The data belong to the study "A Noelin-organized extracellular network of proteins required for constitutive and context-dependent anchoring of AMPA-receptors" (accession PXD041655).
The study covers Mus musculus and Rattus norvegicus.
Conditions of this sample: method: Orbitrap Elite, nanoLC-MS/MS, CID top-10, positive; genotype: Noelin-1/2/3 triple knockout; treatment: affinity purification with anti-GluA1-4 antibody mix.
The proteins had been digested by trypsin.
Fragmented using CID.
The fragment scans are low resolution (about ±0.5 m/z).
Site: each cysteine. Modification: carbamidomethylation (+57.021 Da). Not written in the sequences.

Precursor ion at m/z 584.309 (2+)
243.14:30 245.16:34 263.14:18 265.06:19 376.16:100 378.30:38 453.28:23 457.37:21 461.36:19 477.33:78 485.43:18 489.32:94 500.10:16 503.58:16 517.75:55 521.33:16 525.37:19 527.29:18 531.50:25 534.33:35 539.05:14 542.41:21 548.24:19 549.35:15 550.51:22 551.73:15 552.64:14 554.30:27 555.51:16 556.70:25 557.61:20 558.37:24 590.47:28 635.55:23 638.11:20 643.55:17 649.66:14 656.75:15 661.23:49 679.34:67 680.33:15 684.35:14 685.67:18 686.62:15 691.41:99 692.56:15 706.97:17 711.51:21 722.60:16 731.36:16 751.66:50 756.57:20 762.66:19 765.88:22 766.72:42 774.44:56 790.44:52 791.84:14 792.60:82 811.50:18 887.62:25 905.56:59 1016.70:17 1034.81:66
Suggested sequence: TYIVTTILED
Match confidence: 99%
Modified residues: none
Calculated mass: 1166.6071 Da
Share of listed intensity explained: 43%
Order taken from the database: T1-Y2, E9-D10
What each peak is:
245.16 y2-H2O
263.14 y2
265.06 b2
376.16 y3
378.30 b3
477.33 b4
489.32 y4
590.47 y5
679.34 b6
680.33 b6 M+1
691.41 y6
692.56 y6 M+1
790.44 y7
792.60 b7
887.62 b8-H2O
905.56 b8
1016.70 b9-H2O